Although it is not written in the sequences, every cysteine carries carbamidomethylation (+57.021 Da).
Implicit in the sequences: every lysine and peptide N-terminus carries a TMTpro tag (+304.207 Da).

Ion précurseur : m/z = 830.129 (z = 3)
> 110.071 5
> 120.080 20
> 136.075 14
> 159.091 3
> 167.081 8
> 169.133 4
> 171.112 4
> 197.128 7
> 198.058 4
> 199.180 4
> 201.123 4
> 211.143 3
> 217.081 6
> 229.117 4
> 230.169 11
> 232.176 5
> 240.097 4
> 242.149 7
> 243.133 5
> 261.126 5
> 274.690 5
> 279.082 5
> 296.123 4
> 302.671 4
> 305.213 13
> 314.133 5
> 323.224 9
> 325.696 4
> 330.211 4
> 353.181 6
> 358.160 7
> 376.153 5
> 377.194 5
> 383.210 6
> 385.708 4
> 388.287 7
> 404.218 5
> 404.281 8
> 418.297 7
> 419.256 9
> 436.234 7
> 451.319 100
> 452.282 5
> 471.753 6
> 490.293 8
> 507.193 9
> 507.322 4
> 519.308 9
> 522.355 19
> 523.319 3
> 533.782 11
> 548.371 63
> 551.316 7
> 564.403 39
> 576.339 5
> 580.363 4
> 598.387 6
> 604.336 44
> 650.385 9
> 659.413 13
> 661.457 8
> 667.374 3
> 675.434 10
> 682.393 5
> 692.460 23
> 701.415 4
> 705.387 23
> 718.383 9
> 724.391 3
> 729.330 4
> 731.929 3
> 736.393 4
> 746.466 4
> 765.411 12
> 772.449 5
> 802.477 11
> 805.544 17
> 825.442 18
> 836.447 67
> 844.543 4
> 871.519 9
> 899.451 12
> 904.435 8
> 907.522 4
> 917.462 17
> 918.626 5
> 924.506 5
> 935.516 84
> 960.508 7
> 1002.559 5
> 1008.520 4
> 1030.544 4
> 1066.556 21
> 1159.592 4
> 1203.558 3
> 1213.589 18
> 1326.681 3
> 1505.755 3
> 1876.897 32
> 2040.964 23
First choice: M(+15.99)VVDAVMM(+15.99)LDELLQLK (98%)
Molecular formula: C97[13C]14H192N20[15N]4O32S3; Intensity explained: 43%; Source protein: T-complex protein 1 subunit eta (Cct7, P80313); Taxon: Mus musculus; Precursor neutral mass: 2487.365 Da
Ions assigned:
451.319  y1
564.403  y2
692.460  y3
805.544  y4
918.626  y5
551.316  b2
650.385  b3
765.411  b4
836.447  b5
935.516  b6
1066.556  b7
1213.589  b8
1326.681  b9
675.434  y3-NH3
701.415  b4-CH4SO
772.449  b5-CH4SO
871.519  b6-CH4SO
1002.559  b7-CH4SO
523.319  a2
907.522  a6
358.160  int LDE
376.153  int M(+15.99)LD
507.193  int MM(+15.99)LD
305.213  whole tag

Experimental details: This one is from Mus musculus. The digestion used trypsin. Analysis was carried out on Orbitrap Fusion Lumos.